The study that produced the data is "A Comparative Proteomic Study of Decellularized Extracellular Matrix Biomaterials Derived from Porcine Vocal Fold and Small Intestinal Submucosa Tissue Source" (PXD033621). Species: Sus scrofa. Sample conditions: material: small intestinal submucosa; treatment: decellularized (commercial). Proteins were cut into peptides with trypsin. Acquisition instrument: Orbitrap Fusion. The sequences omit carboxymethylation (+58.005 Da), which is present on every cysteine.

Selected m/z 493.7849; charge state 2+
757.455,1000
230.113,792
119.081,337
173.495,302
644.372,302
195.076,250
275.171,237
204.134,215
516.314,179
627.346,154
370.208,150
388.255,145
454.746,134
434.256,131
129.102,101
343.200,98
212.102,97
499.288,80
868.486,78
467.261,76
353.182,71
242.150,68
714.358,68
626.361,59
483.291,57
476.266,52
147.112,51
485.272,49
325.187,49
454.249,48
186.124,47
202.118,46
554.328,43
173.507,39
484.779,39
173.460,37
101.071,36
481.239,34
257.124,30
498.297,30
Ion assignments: y1 at 147.112, y2 at 204.134, y3 at 275.171, y4 at 388.255, y5 at 516.314, y6 at 644.372, y7 at 757.455, b2 at 230.113, b3 at 343.200, y1-H2O at 129.102, y2-H2O at 186.124, y5-NH3 at 499.288, y6-NH3 at 627.346, y8-NH3 at 868.486, b2-H2O at 212.102, b3-H2O at 325.187, a2 at 202.118, parent-H2O(2+) at 484.779, parent-NH3(2+) at 485.272, internal-QL at 242.150, internal-QQ at 257.124, internal-QLQ at 370.208, internal-LQQI at 483.291, imm Q at 101.071
Assignment: TQLQQIAGK, probability 0.99
Mods: none; Formula: C42H75N13O14; Cleavages seen: 7 of 8; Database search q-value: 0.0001; Measured neutral mass: 985.555 Da; Residues the ladder does not order: T1-Q2